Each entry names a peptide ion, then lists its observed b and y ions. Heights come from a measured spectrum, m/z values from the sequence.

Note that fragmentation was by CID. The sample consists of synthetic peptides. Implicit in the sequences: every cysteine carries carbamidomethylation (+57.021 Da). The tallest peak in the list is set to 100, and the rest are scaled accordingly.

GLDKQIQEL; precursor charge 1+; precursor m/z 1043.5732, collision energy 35
<pre>
389.203   1 y3
414.235   10 b4
542.293   37 b5
630.346   8 y5
655.377   73 b6
758.441   19 y6
783.436   44 b7
873.468   13 y7
912.479   100 b8
986.552   1 y8
</pre>

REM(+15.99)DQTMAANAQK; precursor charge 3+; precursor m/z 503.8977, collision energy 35
<pre>
147.113   2 y1
217.097   1 b3²⁺
266.148   2 y5²⁺
275.171   5 y2
286.151   1 b2
301.666   8 y6²⁺
338.640   9 b5²⁺
346.208   5 y3
367.187   24 y7²⁺
389.163   39 b6²⁺
417.711   15 y8²⁺
433.186   5 b3
454.684   48 b7²⁺
460.251   22 y4
490.202   58 b8²⁺
525.721   20 b9²⁺
531.289   48 y5
548.213   4 b4
582.742   5 b10²⁺
602.326   100 y6
612.771   2 y11²⁺
618.261   14 b11²⁺
676.272   11 b5
677.292   3 y12²⁺
682.290   20 b12²⁺
733.366   24 y7
777.320   22 b6
834.414   5 y8
908.360   7 b7
962.472   1 y9
979.397   1 b8
</pre>

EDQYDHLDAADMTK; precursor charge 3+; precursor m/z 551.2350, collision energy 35
<pre>
190.104   1 y3²⁺
245.077   1 b2
247.618   1 y4²⁺
248.160   1 y2
283.136   3 y5²⁺
318.655   7 y6²⁺
373.135   1 b3
376.168   2 y7²⁺
379.201   5 y3
432.710   2 y8²⁺
451.188   2 b7²⁺
494.228   20 y4
501.240   15 y9²⁺
508.701   3 b8²⁺
536.199   5 b4
558.753   45 y10²⁺
565.265   16 y5
579.739   1 b10²⁺
636.302   19 y6
637.252   6 b11²⁺
640.285   100 y11²⁺
651.226   1 b5
702.772   3 b12²⁺
704.314   9 y12²⁺
751.329   9 y7
753.296   3 b13²⁺
761.828   1 y13²⁺
788.285   1 b6
864.413   3 y8
901.369   1 b7
1001.472   1 y9
1016.396   1 b8
1087.433   1 b9
1116.499   1 y10
1279.562   1 y11
</pre>

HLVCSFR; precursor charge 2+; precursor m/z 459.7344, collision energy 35
<pre>
175.119   3 y1
251.150   48 b2
285.129   1 y4²⁺
299.144   1 b5²⁺
322.187   1 y2
334.663   1 y5²⁺
350.219   7 b3
391.205   1 y6²⁺
409.219   4 y3
510.249   1 b4
569.250   21 y4
597.281   1 b5
668.318   100 y5
744.350   3 b6
781.403   29 y6
</pre>

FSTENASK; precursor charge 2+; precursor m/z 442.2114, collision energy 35
<pre>
147.113   2 y1
210.116   1 y4²⁺
234.145   5 y2
235.108   35 b2
274.637   1 y5²⁺
305.182   4 y3
325.161   6 y6²⁺
336.155   2 b3
419.225   13 y4
465.198   3 b4
548.267   15 y5
579.241   1 b5
649.315   100 y6
650.278   24 b6
736.347   23 y7
737.310   9 b7
</pre>

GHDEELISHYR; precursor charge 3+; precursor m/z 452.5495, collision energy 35
<pre>
175.119   4 y1
195.088   21 b2
220.082   1 b4²⁺
238.124   9 y3²⁺
281.640   21 y4²⁺
310.115   4 b3
338.182   31 y2
341.146   4 b6²⁺
394.724   18 y6²⁺
397.688   3 b7²⁺
439.157   4 b4
441.204   100 b8²⁺
459.246   3 y7²⁺
475.241   21 y3
509.733   3 b9²⁺
523.767   10 y8²⁺
562.273   87 y4
568.200   15 b5
581.280   82 y9²⁺
591.265   3 b10²⁺
649.810   1 y10²⁺
675.357   14 y5
681.284   51 b6
788.441   3 y6
794.368   7 b7
881.400   2 b8
917.484   1 y7
</pre>

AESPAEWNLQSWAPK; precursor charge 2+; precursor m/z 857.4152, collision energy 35
<pre>
244.166   3 y2
288.119   1 b3
315.203   10 y3
385.172   1 b4
415.232   1 y7²⁺
456.209   2 b5
501.282   4 y4
585.251   7 b6
588.314   16 y5
629.814   1 y10²⁺
665.333   1 y11²⁺
713.859   100 y12²⁺
716.373   12 y6
757.375   57 y13²⁺
771.331   9 b7
821.897   1 y14²⁺
829.457   8 y7
885.374   2 b8
943.500   22 y8
998.458   6 b9
1126.516   8 b10
1129.579   28 y9
1213.548   3 b11
1258.621   11 y10
1329.659   3 y11
1399.628   11 b12
1426.711   5 y12
1470.665   17 b13
1513.743   1 y13
1567.718   1 b14
</pre>

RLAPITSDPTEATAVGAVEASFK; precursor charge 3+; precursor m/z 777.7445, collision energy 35
<pre>
270.192   1 b2
276.187   1 b5²⁺
294.181   7 y2
326.711   1 b6²⁺
341.230   2 b3
370.227   1 b7²⁺
376.203   1 y7²⁺
381.213   10 y3
438.282   1 b4
452.250   11 y4
454.248   2 y9²⁺
476.267   1 b9²⁺
526.790   1 b10²⁺
540.290   1 y11²⁺
551.366   4 b5
581.293   16 y5
591.312   5 b11²⁺
626.830   8 b12²⁺
640.330   1 y13²⁺
652.414   2 b6
677.354   16 b13²⁺
680.361   18 y6
690.854   6 y14²⁺
712.873   29 b14²⁺
739.380   3 y15²⁺
739.446   3 b7
751.398   24 y7
762.407   100 b15²⁺
790.918   12 b16²⁺
796.894   1 y16²⁺
808.420   63 y8
826.436   27 b17²⁺
854.473   6 b8
875.970   25 b18²⁺
907.488   36 y9
940.492   29 b19²⁺
947.476   1 y19²⁺
951.526   1 b9
976.010   37 b20²⁺
978.525   10 y10
996.002   6 y20²⁺
1019.526   26 b21²⁺
1031.521   2 y21²⁺
1052.573   7 b10
1079.573   10 y11
1093.060   3 b22²⁺
1150.610   3 y12
1181.616   2 b11
1252.653   2 b12
1279.653   1 y13
1353.701   1 b13
1380.701   1 y14
1424.738   1 b14
1477.753   1 y15
1523.806   1 b15
1679.812   1 y17
</pre>

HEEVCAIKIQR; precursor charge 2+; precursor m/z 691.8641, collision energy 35
<pre>
267.109   30 b2
303.178   8 y2
328.129   1 b5²⁺
329.224   1 y5²⁺
363.647   1 b6²⁺
396.151   14 b3
416.262   19 y3
420.189   1 b7²⁺
444.758   4 y7²⁺
484.237   1 b8²⁺
494.292   4 y8²⁺
495.220   24 b4
540.779   1 b9²⁺
544.357   40 y4
558.813   9 y9²⁺
604.808   2 b10²⁺
623.335   60 y10²⁺
655.250   12 b5
657.441   20 y5
726.288   11 b6
728.478   24 y6
839.372   31 b7
888.508   76 y7
967.467   10 b8
987.577   56 y8
1080.551   6 b9
1116.619   100 y9
1208.609   9 b10
1245.662   25 y10
</pre>

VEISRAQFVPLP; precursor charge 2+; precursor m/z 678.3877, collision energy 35
<pre>
229.118   1 b2
229.155   1 y2
326.207   30 y3
342.202   1 b3
425.276   12 y4
429.234   1 b4
464.274   1 y8²⁺
466.253   1 b8²⁺
507.790   1 y9²⁺
515.788   7 b9²⁺
564.314   24 b10²⁺
564.332   24 y10²⁺
572.344   4 y5
585.336   2 b5
620.856   62 b11²⁺
628.854   2 y11²⁺
656.373   6 b6
700.403   1 y6
771.440   1 y7
784.431   6 b7
927.541   1 y8
931.500   20 b8
1014.573   1 y9
1030.568   100 b9
1127.621   2 b10
1127.657   2 y10
1240.705   12 b11
</pre>

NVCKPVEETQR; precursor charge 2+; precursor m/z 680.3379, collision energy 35
<pre>
214.119   2 b2
300.152   1 b5²⁺
303.178   1 y2
374.149   14 b3
381.193   1 y6²⁺
404.225   4 y3
414.208   1 b7²⁺
429.719   1 y7²⁺
493.767   3 y8²⁺
502.244   2 b4
529.253   1 b9²⁺
533.268   7 y4
573.782   30 y9²⁺
593.282   1 b10²⁺
599.297   1 b5
623.316   6 y10²⁺
662.310   16 y5
698.365   1 b6
761.379   2 y6
827.408   3 b7
858.432   100 y7
956.451   2 b8
986.527   13 y8
1057.498   1 b9
1146.557   13 y9
1185.557   1 b10
1245.626   1 y10
</pre>

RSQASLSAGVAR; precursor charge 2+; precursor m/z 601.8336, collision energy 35
<pre>
175.119   19 y1
244.140   3 b2
246.156   5 y2
322.180   2 b6²⁺
337.203   2 y7²⁺
345.224   4 y3
365.696   4 b7²⁺
372.199   7 b3
401.214   3 b8²⁺
402.246   10 y4
416.238   3 y9²⁺
429.725   14 b9²⁺
443.236   29 b4
473.283   13 y5
479.259   6 b10²⁺
480.267   26 y10²⁺
530.268   10 b5
560.315   31 y6
643.352   22 b6
673.399   23 y7
730.384   20 b7
760.431   30 y8
801.421   33 b8
831.468   34 y9
858.443   80 b9
957.511   70 b10
959.527   50 y10
1028.548   100 b11
1046.559   86 y11
</pre>

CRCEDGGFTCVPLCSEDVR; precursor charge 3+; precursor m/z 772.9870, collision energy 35
<pre>
259.632   1 y4²⁺
274.187   7 y2
303.148   1 y5²⁺
317.139   1 b2
361.123   16 b5²⁺
383.163   2 y6²⁺
389.214   2 y3
418.145   1 b7²⁺
477.170   2 b3
488.232   35 y8²⁺
491.679   1 b8²⁺
518.257   4 y4
537.766   3 y9²⁺
542.203   5 b9²⁺
605.289   7 y5
606.212   5 b4
617.781   13 y10²⁺
622.218   16 b10²⁺
668.305   10 y11²⁺
671.752   77 b11²⁺
720.279   4 b12²⁺
721.239   3 b5
741.839   16 y12²⁺
765.320   24 y6
776.821   1 b13²⁺
778.261   1 b6
798.861   1 y14²⁺
835.282   1 b7
856.374   4 y15²⁺
856.836   4 b14²⁺
878.404   4 y7
900.352   1 b15²⁺
964.873   1 b16²⁺
975.456   100 y8
982.351   9 b8
1022.387   4 b17²⁺
1071.921   7 b18²⁺
1074.525   6 y9
1078.962   2 y18²⁺
1083.398   3 b9
1234.555   2 y10
1243.429   3 b10
1335.603   2 y11
1342.497   12 b11
1552.634   1 b13
</pre>

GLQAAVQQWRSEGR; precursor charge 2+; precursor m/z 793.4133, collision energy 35
<pre>
232.140   17 y2
299.171   12 b3
361.183   4 y3
370.208   12 b4
441.246   16 b5
448.215   30 y4
459.731   2 y7²⁺
523.760   6 y8²⁺
540.314   17 b6
573.294   7 y9²⁺
604.316   4 y5
608.813   15 y10²⁺
613.325   4 b11²⁺
644.331   17 y11²⁺
668.373   7 b7
677.847   1 b12²⁺
706.357   1 b13²⁺
708.361   19 y12²⁺
764.903   12 y13²⁺
796.431   1 b8
918.454   7 y7
982.510   5 b9
1046.513   9 y8
1138.612   30 b10
1145.581   4 y9
1216.618   5 y10
1225.644   6 b11
1287.655   3 y11
1354.686   100 b12
1411.708   21 b13
</pre>